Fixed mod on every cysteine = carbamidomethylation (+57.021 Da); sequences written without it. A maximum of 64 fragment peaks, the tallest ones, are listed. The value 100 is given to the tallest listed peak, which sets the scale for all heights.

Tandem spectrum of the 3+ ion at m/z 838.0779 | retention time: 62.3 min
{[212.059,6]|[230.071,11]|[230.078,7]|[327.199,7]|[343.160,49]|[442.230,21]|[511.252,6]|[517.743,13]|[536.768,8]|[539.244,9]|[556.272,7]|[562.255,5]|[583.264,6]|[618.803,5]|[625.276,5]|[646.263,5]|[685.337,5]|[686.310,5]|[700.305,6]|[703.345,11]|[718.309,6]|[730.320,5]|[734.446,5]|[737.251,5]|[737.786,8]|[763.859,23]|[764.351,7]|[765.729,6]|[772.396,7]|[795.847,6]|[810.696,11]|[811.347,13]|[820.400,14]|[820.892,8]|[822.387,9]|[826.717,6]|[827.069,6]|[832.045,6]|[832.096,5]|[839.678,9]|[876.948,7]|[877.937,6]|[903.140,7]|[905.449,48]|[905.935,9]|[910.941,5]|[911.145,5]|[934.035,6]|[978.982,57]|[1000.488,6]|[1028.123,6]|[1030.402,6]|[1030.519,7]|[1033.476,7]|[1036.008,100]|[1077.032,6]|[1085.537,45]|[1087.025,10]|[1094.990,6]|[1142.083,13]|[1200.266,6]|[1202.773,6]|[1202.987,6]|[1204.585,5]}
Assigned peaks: 1036.01 is y17++; 978.98 is y16++; 343.16 is b3+; 905.45 is y15++; 1085.54 is y18++; 763.86 is y12++; 442.23 is b4+; 820.40 is y13++; 1142.08 is y19++; 703.35 is b6+; 539.24 is b5-NH3+; 876.95 is y14++; 230.08 is b2+; 556.27 is b5+; 1077.03 is y18-NH3++; 686.31 is b6-NH3+; 685.34 is b6-H2O+
Peptide call: DNLVNFGILPLEFKNEEDYDK - 0.90
PTMs: none; Elemental formula: C114H170N26O38; Calculated mass: 2511.2169 Da; Intensity explained: 57%; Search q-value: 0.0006; Order not fixed by the main ion series: D1-N2, P10-K21

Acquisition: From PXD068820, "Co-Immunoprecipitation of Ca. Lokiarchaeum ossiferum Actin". Species of origin: Candidatus Lokiarchaeum ossiferum. Recorded for this sample: material: formaldehyde-crosslinked cell lysate; treatment: IgG beads (control); extract: immunoprecipitation, on-bead digest. Peptides were produced with trypsin as the protease. What were the spectra measured on? timsTOF HT.